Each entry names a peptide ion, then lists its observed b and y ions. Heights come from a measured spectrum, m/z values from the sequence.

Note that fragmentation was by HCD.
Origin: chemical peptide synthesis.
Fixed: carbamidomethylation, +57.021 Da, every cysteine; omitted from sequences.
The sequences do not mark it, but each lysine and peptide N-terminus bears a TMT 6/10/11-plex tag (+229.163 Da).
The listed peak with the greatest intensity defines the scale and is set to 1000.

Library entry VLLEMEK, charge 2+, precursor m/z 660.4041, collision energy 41
BEGIN PEAKS
329.24 1000 = b1
376.28 460 = y1
442.32 760 = b2
505.32 220 = y2
555.41 360 = b3
636.36 340 = y3
684.45 480 = b4
765.40 260 = y4
815.49 120 = b5
878.49 210 = y5
944.53 90 = b6
991.57 240 = y6
END PEAKS

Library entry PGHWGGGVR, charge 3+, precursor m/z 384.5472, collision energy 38
BEGIN PEAKS
175.12 450 = y1
261.16 30 = b3++
274.19 20 = y2
331.21 40 = y3
382.71 30 = b5++
384.24 1000 = b2
388.23 150 = y4
411.22 30 = b6++
439.73 20 = b7++
445.25 820 = y5
521.30 330 = b3
631.33 220 = y6
825.41 30 = y8
END PEAKS

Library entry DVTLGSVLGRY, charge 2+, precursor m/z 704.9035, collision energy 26
BEGIN PEAKS
182.08 50 = y1
345.20 620 = b1
395.20 100 = y3
444.27 390 = b2
508.29 50 = y4
545.31 170 = b3
607.36 60 = y5
614.37 1000 = b10++
658.40 260 = b4
694.39 70 = y6
715.42 120 = b5
751.41 240 = y7
802.45 190 = b6
864.49 150 = y8
901.52 250 = b7
965.54 310 = y9
1014.60 190 = b8
1064.61 290 = y10
1071.62 60 = b9
END PEAKS

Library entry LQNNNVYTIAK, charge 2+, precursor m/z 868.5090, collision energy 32
BEGIN PEAKS
343.25 730 = b1
376.28 1000 = y1
447.31 930 = y2
471.31 560 = b2
560.40 320 = y3
585.36 220 = b3
661.44 610 = y4
699.40 280 = b4
813.44 680 = b5
824.51 830 = y5
912.51 650 = b6
923.58 190 = y6
1037.62 200 = y7
1075.57 410 = b7
1151.66 150 = y8
1176.62 410 = b8
1265.71 240 = y9
1289.71 200 = b9
1360.74 250 = b10
1393.76 200 = y10
END PEAKS

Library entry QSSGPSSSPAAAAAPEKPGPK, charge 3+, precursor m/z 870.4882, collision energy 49
BEGIN PEAKS
358.23 630 = b1
376.28 230 = y1
445.26 420 = b2
473.33 480 = y2
492.83 20 = y5++
530.35 320 = y3
532.29 450 = b3
589.31 1000 = b4
605.88 20 = y7++
627.40 810 = y4
686.37 50 = b5
773.40 300 = b6
860.43 250 = b7
947.46 330 = b8
984.66 30 = y5
1115.55 70 = b10
1186.59 50 = b11
1210.76 30 = y7
1257.63 40 = b12
1328.66 10 = b13
END PEAKS

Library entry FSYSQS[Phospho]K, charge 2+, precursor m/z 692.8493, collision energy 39
BEGIN PEAKS
376.28 1000 = y1
377.24 920 = b1
464.27 680 = b2
627.33 500 = b3
714.37 360 = b4
842.42 210 = b5
END PEAKS

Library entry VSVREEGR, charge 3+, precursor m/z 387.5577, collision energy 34
BEGIN PEAKS
175.12 850 = y1
232.14 780 = y2
329.24 290 = b1
336.22 270 = b4++
361.18 460 = y3
373.20 130 = y6++
400.75 160 = b5++
416.27 1000 = b2
416.72 360 = y7++
465.27 570 = b6++
490.23 690 = y4
493.78 490 = b7++
515.34 310 = b3
END PEAKS

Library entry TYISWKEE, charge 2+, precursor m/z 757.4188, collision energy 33
BEGIN PEAKS
331.22 610 = b1
494.28 630 = b2
607.37 630 = b3
619.37 580 = b6++
634.36 460 = y3
683.89 1000 = b7++
694.40 420 = b4
820.44 300 = y4
880.48 150 = b5
907.47 750 = y5
1020.56 340 = y6
1183.62 410 = y7
END PEAKS

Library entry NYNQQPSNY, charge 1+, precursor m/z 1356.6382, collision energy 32
BEGIN PEAKS
296.12 20 = y2
344.21 150 = b1
480.21 90 = y4
507.28 170 = b2
621.32 270 = b3
749.38 550 = b4
877.44 1000 = b5
974.49 30 = b6
1061.52 50 = b7
1175.56 70 = b8
END PEAKS

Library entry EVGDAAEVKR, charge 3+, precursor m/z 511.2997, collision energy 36
BEGIN PEAKS
175.12 250 = y1
266.69 10 = y2++
316.23 190 = y3++
359.21 170 = b1
380.75 10 = y4++
416.27 30 = y5++
451.78 1000 = y6++
458.28 90 = b2
509.30 20 = y7++
537.81 100 = y8++
587.34 270 = y9++
630.33 850 = b4
631.45 30 = y3
679.39 250 = b9++
701.37 300 = b5
760.49 20 = y4
772.40 190 = b6
831.52 30 = y5
901.45 210 = b7
1000.51 50 = b8
1074.61 70 = y8
1173.68 50 = y9
END PEAKS

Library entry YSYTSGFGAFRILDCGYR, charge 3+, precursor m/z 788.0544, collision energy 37
BEGIN PEAKS
175.12 400 = y1
338.18 40 = y2
393.23 180 = b1
395.20 50 = y3
480.27 130 = b2
526.77 20 = y8++
555.23 1000 = y4
600.30 10 = y9++
643.33 110 = b3
664.33 10 = y11++
670.26 110 = y5
733.87 90 = b11++
744.38 120 = b4
783.35 150 = y6
809.89 30 = y14++
831.41 90 = b5
846.95 50 = b13++
860.42 30 = y15++
888.43 240 = b6
896.43 180 = y7
904.46 370 = b14++
941.95 40 = y16++
984.48 30 = b15++
985.46 110 = y17++
1012.99 60 = b16++
1035.50 140 = b7
1092.52 100 = b8
1094.52 100 = b17++
1163.56 90 = b9
1310.63 90 = b10
1579.81 30 = b12
END PEAKS

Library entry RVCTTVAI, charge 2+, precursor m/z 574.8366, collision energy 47
BEGIN PEAKS
132.10 1000 = y1
203.14 484 = y2
373.71 358 = b4++
386.27 463 = b1
424.24 937 = b5++
473.77 200 = b6++
485.34 316 = b2
645.37 63 = b3
746.42 232 = b4
847.47 474 = b5
946.53 105 = b6
END PEAKS

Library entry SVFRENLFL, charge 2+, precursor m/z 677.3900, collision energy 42
BEGIN PEAKS
132.10 111 = y1
279.17 545 = y2
317.20 556 = b1
360.22 394 = b4++
392.25 20 = y3
416.27 1000 = b2
424.75 242 = b5++
481.77 778 = b6++
538.31 283 = b7++
563.34 758 = b3
611.84 222 = b8++
791.44 61 = y6
848.48 40 = b5
938.51 131 = y7
962.53 111 = b6
1037.58 182 = y8
1075.61 61 = b7
END PEAKS